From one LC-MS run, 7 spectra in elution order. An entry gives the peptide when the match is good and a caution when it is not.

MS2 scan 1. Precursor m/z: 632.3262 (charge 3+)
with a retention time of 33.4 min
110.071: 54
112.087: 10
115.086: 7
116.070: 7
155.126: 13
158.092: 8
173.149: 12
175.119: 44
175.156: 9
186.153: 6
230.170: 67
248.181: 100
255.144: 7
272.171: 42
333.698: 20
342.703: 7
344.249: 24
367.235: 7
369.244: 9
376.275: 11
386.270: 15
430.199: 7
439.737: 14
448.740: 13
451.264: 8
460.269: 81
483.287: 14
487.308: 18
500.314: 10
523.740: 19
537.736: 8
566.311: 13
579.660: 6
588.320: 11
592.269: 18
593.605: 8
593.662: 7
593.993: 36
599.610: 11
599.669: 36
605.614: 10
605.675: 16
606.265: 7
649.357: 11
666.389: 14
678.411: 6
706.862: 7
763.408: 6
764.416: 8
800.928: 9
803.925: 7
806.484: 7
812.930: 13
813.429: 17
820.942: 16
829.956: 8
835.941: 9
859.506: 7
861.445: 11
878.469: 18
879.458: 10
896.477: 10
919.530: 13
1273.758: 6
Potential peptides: {"[+229.1629]-RNPS[+79.9663]PDHSYK[+229.1629]R": "firm"}
Modified residues: a TMT 6/10/11-plex tag on the N-terminus, phosphorylation on S4 and a TMT 6/10/11-plex tag on K10 | Calculated mass: 1893.9616 Da | Protein match: U2 small nuclear ribonucleoprotein auxiliary factor 35 kDa subunit-related protein 2 (ZRSR2, Q15696)
Assigned peaks:
110.071: 54 (H immonium)
112.087: 10 (R-NH3 immonium)
115.086: 7 (none)
116.070: 7 (none)
155.126: 13 (none)
158.092: 8 (y1-NH3)
173.149: 12 (none)
175.119: 44 (y1)
175.156: 9 (none)
186.153: 6 (none)
230.170: 67 (tag ion)
248.181: 100 (none)
255.144: 7 (none)
272.171: 42 (none)
333.698: 20 (b4-H3PO4(2+))
342.703: 7 (none)
344.249: 24 (none)
367.235: 7 (none)
369.244: 9 (none)
376.275: 11 (none)
386.270: 15 (b1)
430.199: 7 (none)
439.737: 14 (b6-H3PO4(2+))
448.740: 13 (none)
451.264: 8 (y5-H2O(2+))
460.269: 81 (y5(2+))
483.287: 14 (b2-NH3)
487.308: 18 (none)
500.314: 10 (b2)
523.740: 19 (none)
537.736: 8 (none)
566.311: 13 (y7(2+))
579.660: 6 (none)
588.320: 11 (none)
592.269: 18 (none)
593.605: 8 (none)
593.662: 7 (none)
593.993: 36 (none)
599.610: 11 (none)
599.669: 36 (p-H3PO4(3+))
605.614: 10 (none)
605.675: 16 (none)
606.265: 7 (none)
649.357: 11 (none)
666.389: 14 (b4-H3PO4)
678.411: 6 (y3-NH3)
706.862: 7 (none)
763.408: 6 (none)
764.416: 8 (none)
800.928: 9 (none)
803.925: 7 (none)
806.484: 7 (none)
812.930: 13 (none)
813.429: 17 (none)
820.942: 16 (none)
829.956: 8 (none)
835.941: 9 (none)
859.506: 7 (none)
861.445: 11 (none)
878.469: 18 (b6-H3PO4)
879.458: 10 (none)
896.477: 10 (none)
919.530: 13 (y5)
1273.758: 6 (none)

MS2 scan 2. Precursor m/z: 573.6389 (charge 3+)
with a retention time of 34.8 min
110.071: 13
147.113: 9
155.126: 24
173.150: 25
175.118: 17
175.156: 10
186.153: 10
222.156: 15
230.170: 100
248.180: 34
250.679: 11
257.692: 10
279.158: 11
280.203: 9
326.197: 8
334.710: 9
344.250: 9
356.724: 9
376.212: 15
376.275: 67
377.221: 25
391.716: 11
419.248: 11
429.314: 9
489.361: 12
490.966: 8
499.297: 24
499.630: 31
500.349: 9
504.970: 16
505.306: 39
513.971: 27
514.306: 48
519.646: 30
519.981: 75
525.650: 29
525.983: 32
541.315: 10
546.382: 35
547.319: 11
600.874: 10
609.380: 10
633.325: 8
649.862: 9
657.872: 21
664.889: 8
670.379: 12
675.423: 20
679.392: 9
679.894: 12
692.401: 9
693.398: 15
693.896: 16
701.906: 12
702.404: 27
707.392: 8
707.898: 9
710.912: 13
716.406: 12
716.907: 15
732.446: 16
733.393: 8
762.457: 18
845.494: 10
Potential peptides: {"[+229.1629]-RRTS[+79.9663]M[+15.9949]SEGIK[+229.1629]": "tentative", "[+229.1629]-RRT[+79.9663]SM[+15.9949]SEGIK[+229.1629]": "speculative"}
Localization is not certain.
Protein match: Serine/threonine-protein kinase 35 (STK35, Q8TDR2)
Assigned peaks under the best match:
110.071: 13 (none)
147.113: 9 (none)
155.126: 24 (none)
173.150: 25 (none)
175.118: 17 (none)
175.156: 10 (none)
186.153: 10 (none)
222.156: 15 (none)
230.170: 100 (tag ion)
248.180: 34 (none)
250.679: 11 (none)
257.692: 10 (none)
279.158: 11 (none)
280.203: 9 (none)
326.197: 8 (none)
334.710: 9 (none)
344.250: 9 (none)
356.724: 9 (b4-H3PO4(2+))
376.212: 15 (none)
376.275: 67 (y1)
377.221: 25 (none)
391.716: 11 (none)
419.248: 11 (none)
429.314: 9 (none)
489.361: 12 (y2)
490.966: 8 (none)
499.297: 24 (none)
499.630: 31 (none)
500.349: 9 (none)
504.970: 16 (none)
505.306: 39 (none)
513.971: 27 (none)
514.306: 48 (none)
519.646: 30 (none)
519.981: 75 (none)
525.650: 29 (none)
525.983: 32 (none)
541.315: 10 (none)
546.382: 35 (y3)
547.319: 11 (none)
600.874: 10 (none)
609.380: 10 (none)
633.325: 8 (none)
649.862: 9 (none)
657.872: 21 (none)
664.889: 8 (none)
670.379: 12 (none)
675.423: 20 (y4)
679.392: 9 (none)
679.894: 12 (none)
692.401: 9 (none)
693.398: 15 (none)
693.896: 16 (none)
701.906: 12 (none)
702.404: 27 (none)
707.392: 8 (none)
707.898: 9 (none)
710.912: 13 (none)
716.406: 12 (none)
716.907: 15 (none)
732.446: 16 (none)
733.393: 8 (none)
762.457: 18 (y5)
845.494: 10 (y6-CH4SO)

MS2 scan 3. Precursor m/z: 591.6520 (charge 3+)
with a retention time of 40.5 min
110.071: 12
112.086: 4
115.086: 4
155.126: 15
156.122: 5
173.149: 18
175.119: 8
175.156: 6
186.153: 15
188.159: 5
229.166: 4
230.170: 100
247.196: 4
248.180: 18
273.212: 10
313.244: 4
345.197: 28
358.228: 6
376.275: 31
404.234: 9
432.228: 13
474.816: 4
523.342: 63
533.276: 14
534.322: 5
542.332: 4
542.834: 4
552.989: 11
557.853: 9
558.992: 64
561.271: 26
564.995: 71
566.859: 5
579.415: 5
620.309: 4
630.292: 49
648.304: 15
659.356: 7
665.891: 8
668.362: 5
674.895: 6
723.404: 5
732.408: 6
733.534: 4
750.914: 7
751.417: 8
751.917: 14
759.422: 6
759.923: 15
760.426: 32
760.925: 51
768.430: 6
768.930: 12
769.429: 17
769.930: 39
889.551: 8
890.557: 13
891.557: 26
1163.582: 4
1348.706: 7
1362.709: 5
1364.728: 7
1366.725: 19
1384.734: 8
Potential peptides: {"[+229.1629]-DSES[+79.9663]PSQK[+229.1629]K[+229.1629]": "firm"}
Modified residues: a TMT 6/10/11-plex tag on the N-terminus, phosphorylation on S4, a TMT 6/10/11-plex tag on K8 and a TMT 6/10/11-plex tag on K9 | Calculated mass: 1771.9326 Da | Protein match: Treacle protein (TCOF1, Q13428)
Assigned peaks:
110.071: 12 (none)
112.086: 4 (none)
115.086: 4 (none)
155.126: 15 (none)
156.122: 5 (none)
173.149: 18 (none)
175.119: 8 (none)
175.156: 6 (none)
186.153: 15 (none)
188.159: 5 (none)
229.166: 4 (none)
230.170: 100 (tag ion)
247.196: 4 (none)
248.180: 18 (none)
273.212: 10 (none)
313.244: 4 (none)
345.197: 28 (b1)
358.228: 6 (none)
376.275: 31 (y1)
404.234: 9 (a2)
432.228: 13 (b2)
474.816: 4 (y4(2+))
523.342: 63 (y5(2+))
533.276: 14 (a3)
534.322: 5 (none)
542.332: 4 (none)
542.834: 4 (none)
552.989: 11 (none)
557.853: 9 (y6-H3PO4(2+))
558.992: 64 (p-H3PO4(3+))
561.271: 26 (b3)
564.995: 71 (none)
566.859: 5 (none)
579.415: 5 (none)
620.309: 4 (none)
630.292: 49 (b4-H3PO4)
648.304: 15 (none)
659.356: 7 (none)
665.891: 8 (y8-H3PO4(2+))
668.362: 5 (none)
674.895: 6 (none)
723.404: 5 (none)
732.408: 6 (none)
733.534: 4 (y2)
750.914: 7 (none)
751.417: 8 (none)
751.917: 14 (none)
759.422: 6 (none)
759.923: 15 (none)
760.426: 32 (none)
760.925: 51 (none)
768.430: 6 (none)
768.930: 12 (none)
769.429: 17 (none)
769.930: 39 (none)
889.551: 8 (none)
890.557: 13 (none)
891.557: 26 (none)
1163.582: 4 (none)
1348.706: 7 (none)
1362.709: 5 (none)
1364.728: 7 (none)
1366.725: 19 (none)
1384.734: 8 (none)

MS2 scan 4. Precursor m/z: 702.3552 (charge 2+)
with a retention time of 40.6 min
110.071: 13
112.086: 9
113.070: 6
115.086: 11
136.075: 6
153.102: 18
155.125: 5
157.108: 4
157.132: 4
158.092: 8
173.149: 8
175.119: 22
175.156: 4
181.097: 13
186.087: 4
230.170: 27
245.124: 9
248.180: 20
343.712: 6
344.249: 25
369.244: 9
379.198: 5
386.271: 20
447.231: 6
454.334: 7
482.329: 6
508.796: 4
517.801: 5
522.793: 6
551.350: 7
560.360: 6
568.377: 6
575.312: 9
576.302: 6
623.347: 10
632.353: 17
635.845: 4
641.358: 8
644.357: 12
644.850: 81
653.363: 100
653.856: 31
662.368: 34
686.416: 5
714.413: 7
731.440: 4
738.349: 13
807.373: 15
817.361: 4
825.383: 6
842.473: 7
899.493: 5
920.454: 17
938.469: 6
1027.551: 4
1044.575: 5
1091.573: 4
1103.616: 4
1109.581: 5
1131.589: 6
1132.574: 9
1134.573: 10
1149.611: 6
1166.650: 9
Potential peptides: {"[+229.1629]-RLS[+79.9663]YQGQSR": "firm"}
Modified residues: a TMT 6/10/11-plex tag on the N-terminus and phosphorylation on S3 | Calculated mass: 1402.6921 Da | Protein match: Specifically androgen-regulated gene protein (SARG, Q9BW04)
Assigned peaks:
110.071: 13 (none)
112.086: 9 (R-NH3 immonium)
113.070: 6 (none)
115.086: 11 (none)
136.075: 6 (Y immonium)
153.102: 18 (none)
155.125: 5 (none)
157.108: 4 (y1-H2O)
157.132: 4 (none)
158.092: 8 (y1-NH3)
173.149: 8 (none)
175.119: 22 (y1)
175.156: 4 (none)
181.097: 13 (none)
186.087: 4 (none)
230.170: 27 (tag ion)
245.124: 9 (y2-NH3)
248.180: 20 (none)
343.712: 6 (none)
344.249: 25 (none)
369.244: 9 (none)
379.198: 5 (none)
386.271: 20 (b1)
447.231: 6 (y4)
454.334: 7 (none)
482.329: 6 (b2-NH3)
508.796: 4 (none)
517.801: 5 (none)
522.793: 6 (b7-H3PO4(2+))
551.350: 7 (none)
560.360: 6 (none)
568.377: 6 (b3-H3PO4)
575.312: 9 (none)
576.302: 6 (none)
623.347: 10 (none)
632.353: 17 (none)
635.845: 4 (none)
641.358: 8 (none)
644.357: 12 (none)
644.850: 81 (none)
653.363: 100 (p-H3PO4(2+))
653.856: 31 (none)
662.368: 34 (none)
686.416: 5 (none)
714.413: 7 (none)
731.440: 4 (b4-H3PO4)
738.349: 13 (y6)
807.373: 15 (y7-H3PO4)
817.361: 4 (none)
825.383: 6 (none)
842.473: 7 (none)
899.493: 5 (none)
920.454: 17 (y8-H3PO4)
938.469: 6 (none)
1027.551: 4 (none)
1044.575: 5 (b7-H3PO4)
1091.573: 4 (none)
1103.616: 4 (none)
1109.581: 5 (none)
1131.589: 6 (b8-H3PO4)
1132.574: 9 (none)
1134.573: 10 (none)
1149.611: 6 (none)
1166.650: 9 (none)

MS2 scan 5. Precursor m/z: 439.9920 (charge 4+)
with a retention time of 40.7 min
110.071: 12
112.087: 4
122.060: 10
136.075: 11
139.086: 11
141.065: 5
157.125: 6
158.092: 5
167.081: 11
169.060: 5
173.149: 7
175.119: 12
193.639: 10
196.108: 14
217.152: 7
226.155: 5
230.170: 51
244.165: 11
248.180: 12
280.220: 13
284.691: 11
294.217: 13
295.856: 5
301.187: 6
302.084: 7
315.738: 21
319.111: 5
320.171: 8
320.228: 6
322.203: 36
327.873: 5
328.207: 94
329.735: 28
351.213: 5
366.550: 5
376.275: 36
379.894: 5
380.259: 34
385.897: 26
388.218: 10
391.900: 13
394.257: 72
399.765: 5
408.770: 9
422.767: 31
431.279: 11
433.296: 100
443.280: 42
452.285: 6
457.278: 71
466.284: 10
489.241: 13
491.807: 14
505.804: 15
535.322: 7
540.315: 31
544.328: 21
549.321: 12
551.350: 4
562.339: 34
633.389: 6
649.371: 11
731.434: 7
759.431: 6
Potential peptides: {"[+229.1629]-K[+229.1629]AEGS[+79.9663]PSEGK[+229.1629]": "firm"}
Modified residues: a TMT 6/10/11-plex tag on the N-terminus, a TMT 6/10/11-plex tag on K1, phosphorylation on S5 and a TMT 6/10/11-plex tag on K10 | Calculated mass: 1755.9377 Da | Protein match: Ribosome-binding protein 1 (RRBP1, Q9P2E9)
Assigned peaks:
110.071: 12 (none)
112.087: 4 (none)
122.060: 10 (none)
136.075: 11 (none)
139.086: 11 (none)
141.065: 5 (none)
157.125: 6 (none)
158.092: 5 (none)
167.081: 11 (none)
169.060: 5 (none)
173.149: 7 (none)
175.119: 12 (none)
193.639: 10 (none)
196.108: 14 (none)
217.152: 7 (y2(2+))
226.155: 5 (none)
230.170: 51 (tag ion)
244.165: 11 (none)
248.180: 12 (none)
280.220: 13 (none)
284.691: 11 (none)
294.217: 13 (b1(2+))
295.856: 5 (none)
301.187: 6 (none)
302.084: 7 (none)
315.738: 21 (none)
319.111: 5 (none)
320.171: 8 (none)
320.228: 6 (none)
322.203: 36 (none)
327.873: 5 (none)
328.207: 94 (none)
329.735: 28 (b2(2+))
351.213: 5 (none)
366.550: 5 (none)
376.275: 36 (y1)
379.894: 5 (none)
380.259: 34 (none)
385.897: 26 (none)
388.218: 10 (none)
391.900: 13 (none)
394.257: 72 (b3(2+))
399.765: 5 (none)
408.770: 9 (none)
422.767: 31 (b4(2+))
431.279: 11 (none)
433.296: 100 (y2)
443.280: 42 (none)
452.285: 6 (none)
457.278: 71 (b5-H3PO4(2+))
466.284: 10 (none)
489.241: 13 (none)
491.807: 14 (none)
505.804: 15 (b6-H3PO4(2+))
535.322: 7 (none)
540.315: 31 (none)
544.328: 21 (y3-H2O)
549.321: 12 (b7-H3PO4(2+))
551.350: 4 (none)
562.339: 34 (y3)
633.389: 6 (none)
649.371: 11 (y4)
731.434: 7 (none)
759.431: 6 (none)

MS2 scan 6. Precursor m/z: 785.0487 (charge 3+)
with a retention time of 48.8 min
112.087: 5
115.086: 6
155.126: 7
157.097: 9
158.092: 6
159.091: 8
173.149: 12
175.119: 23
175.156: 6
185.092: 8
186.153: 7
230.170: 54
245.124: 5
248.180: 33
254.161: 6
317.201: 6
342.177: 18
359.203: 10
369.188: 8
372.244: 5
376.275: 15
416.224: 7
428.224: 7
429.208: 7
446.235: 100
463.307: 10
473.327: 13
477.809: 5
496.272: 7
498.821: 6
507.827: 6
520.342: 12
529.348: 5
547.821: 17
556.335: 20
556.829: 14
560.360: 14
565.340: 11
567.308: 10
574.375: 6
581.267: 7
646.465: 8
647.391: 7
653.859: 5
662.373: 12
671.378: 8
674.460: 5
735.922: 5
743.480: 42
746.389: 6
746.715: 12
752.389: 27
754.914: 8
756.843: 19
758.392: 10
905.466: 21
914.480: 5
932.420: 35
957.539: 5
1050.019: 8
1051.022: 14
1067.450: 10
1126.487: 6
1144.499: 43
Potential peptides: {"[+229.1629]-SK[+229.1629]S[+79.9663]PRDPDANWDSPSR": "firm"}
Modified residues: a TMT 6/10/11-plex tag on the N-terminus, a TMT 6/10/11-plex tag on K2 and phosphorylation on S3 | Calculated mass: 2352.1265 Da | Protein match: AF4/FMR2 family member 4 (AFF4, Q9UHB7)
Assigned peaks:
112.087: 5 (R-NH3 immonium)
115.086: 6 (none)
155.126: 7 (none)
157.097: 9 (internal-SP-CO)
158.092: 6 (y1-NH3)
159.091: 8 (W immonium)
173.149: 12 (none)
175.119: 23 (y1)
175.156: 6 (none)
185.092: 8 (internal-SP)
186.153: 7 (none)
230.170: 54 (tag ion)
245.124: 5 (y2-NH3)
248.180: 33 (none)
254.161: 6 (internal-PR)
317.201: 6 (b1)
342.177: 18 (y3-NH3)
359.203: 10 (y3)
369.188: 8 (internal-PRD)
372.244: 5 (b3-H3PO4(2+))
376.275: 15 (none)
416.224: 7 (none)
428.224: 7 (y4-H2O)
429.208: 7 (y4-NH3)
446.235: 100 (y4)
463.307: 10 (none)
473.327: 13 (none)
477.809: 5 (none)
496.272: 7 (none)
498.821: 6 (b5-H3PO4(2+))
507.827: 6 (none)
520.342: 12 (none)
529.348: 5 (none)
547.821: 17 (none)
556.335: 20 (b6-H3PO4(2+))
556.829: 14 (none)
560.360: 14 (none)
565.340: 11 (none)
567.308: 10 (none)
574.375: 6 (none)
581.267: 7 (internal-PRDPD)
646.465: 8 (a2)
647.391: 7 (none)
653.859: 5 (none)
662.373: 12 (b8-H3PO4(2+))
671.378: 8 (none)
674.460: 5 (b2)
735.922: 5 (none)
743.480: 42 (b3-H3PO4)
746.389: 6 (none)
746.715: 12 (none)
752.389: 27 (p-H3PO4(3+))
754.914: 8 (b10-H3PO4(2+))
756.843: 19 (y13(2+))
758.392: 10 (none)
905.466: 21 (b12-H3PO4(2+))
914.480: 5 (none)
932.420: 35 (y8)
957.539: 5 (none)
1050.019: 8 (none)
1051.022: 14 (none)
1067.450: 10 (none)
1126.487: 6 (y10-H2O)
1144.499: 43 (y10)

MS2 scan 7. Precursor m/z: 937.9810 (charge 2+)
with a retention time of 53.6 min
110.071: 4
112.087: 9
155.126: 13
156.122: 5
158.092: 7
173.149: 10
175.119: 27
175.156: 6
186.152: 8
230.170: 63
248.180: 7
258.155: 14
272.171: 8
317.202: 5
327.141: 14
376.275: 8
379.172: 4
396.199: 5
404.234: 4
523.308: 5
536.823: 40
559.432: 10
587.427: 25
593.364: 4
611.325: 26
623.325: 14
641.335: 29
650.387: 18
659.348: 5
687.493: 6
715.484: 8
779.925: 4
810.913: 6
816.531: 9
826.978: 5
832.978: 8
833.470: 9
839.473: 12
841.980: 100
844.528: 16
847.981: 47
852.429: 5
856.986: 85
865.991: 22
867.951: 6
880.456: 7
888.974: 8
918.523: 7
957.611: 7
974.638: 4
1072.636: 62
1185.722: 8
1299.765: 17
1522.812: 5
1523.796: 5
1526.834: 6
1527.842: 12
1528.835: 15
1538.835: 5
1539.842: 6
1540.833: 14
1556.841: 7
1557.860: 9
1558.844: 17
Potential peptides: {"[+229.1629]-K[+229.1629]QELDLNSS[+79.9663]M[+15.9949]R": "tentative", "[+229.1629]-K[+229.1629]QELDLNS[+79.9663]SM[+15.9949]R": "tentative"}
Localization is not certain.
Protein match: Protein PALS1 (PALS1, Q8N3R9)
Assigned peaks under the best match:
110.071: 4 (none)
112.087: 9 (R-NH3 immonium)
155.126: 13 (none)
156.122: 5 (none)
158.092: 7 (y1-NH3)
173.149: 10 (none)
175.119: 27 (y1)
175.156: 6 (none)
186.152: 8 (none)
230.170: 63 (tag ion)
248.180: 7 (none)
258.155: 14 (y2-CH4SO)
272.171: 8 (none)
317.202: 5 (none)
327.141: 14 (none)
376.275: 8 (none)
379.172: 4 (none)
396.199: 5 (none)
404.234: 4 (none)
523.308: 5 (none)
536.823: 40 (b5(2+))
559.432: 10 (a1)
587.427: 25 (b1)
593.364: 4 (b6(2+))
611.325: 26 (none)
623.325: 14 (none)
641.335: 29 (none)
650.387: 18 (b7(2+))
659.348: 5 (none)
687.493: 6 (a2)
715.484: 8 (b2)
779.925: 4 (none)
810.913: 6 (none)
816.531: 9 (a3)
826.978: 5 (none)
832.978: 8 (none)
833.470: 9 (none)
839.473: 12 (none)
841.980: 100 (none)
844.528: 16 (b3)
847.981: 47 (none)
852.429: 5 (none)
856.986: 85 (none)
865.991: 22 (none)
867.951: 6 (none)
880.456: 7 (none)
888.974: 8 (none)
918.523: 7 (none)
957.611: 7 (b4)
974.638: 4 (none)
1072.636: 62 (b5)
1185.722: 8 (b6)
1299.765: 17 (b7)
1522.812: 5 (none)
1523.796: 5 (none)
1526.834: 6 (none)
1527.842: 12 (none)
1528.835: 15 (none)
1538.835: 5 (none)
1539.842: 6 (none)
1540.833: 14 (none)
1556.841: 7 (none)
1557.860: 9 (none)
1558.844: 17 (none)

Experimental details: Source organism: Homo sapiens. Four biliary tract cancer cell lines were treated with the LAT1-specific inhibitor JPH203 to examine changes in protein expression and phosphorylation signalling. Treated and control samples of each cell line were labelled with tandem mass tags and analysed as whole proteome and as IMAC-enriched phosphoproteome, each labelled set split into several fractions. Recorded for this sample: strain: HuCCT1; material: biliary tract cancer cells; extract: IMAC phosphopeptide enrichment. Proteolysis: trypsin. Instrument used: Q Exactive.